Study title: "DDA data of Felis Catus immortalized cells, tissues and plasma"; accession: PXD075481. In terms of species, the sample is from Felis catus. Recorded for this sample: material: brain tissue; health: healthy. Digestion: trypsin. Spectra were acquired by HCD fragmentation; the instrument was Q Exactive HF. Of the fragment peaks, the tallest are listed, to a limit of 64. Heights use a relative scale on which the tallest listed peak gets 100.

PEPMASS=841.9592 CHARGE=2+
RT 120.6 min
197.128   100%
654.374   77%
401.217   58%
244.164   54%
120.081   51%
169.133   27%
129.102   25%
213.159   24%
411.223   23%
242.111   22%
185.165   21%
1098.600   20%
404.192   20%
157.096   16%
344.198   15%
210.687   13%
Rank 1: [+26.0157]-IGFGPSPFSLPEALPK
Confidence: 40%
Other candidates: something unlisted (prob. 60%)
Precursor neutral mass: 1681.904 Da
Ion assignments: 120.081 is immonium F | 129.102 is y1-H2O | 169.133 is a2 | 197.128 is b2 | 242.111 is int. GPS | 244.164 is y2 | 344.198 is b3 | 401.217 is b4 | 411.223 is int. LPEA | 654.374 is y6 | 1098.600 is y10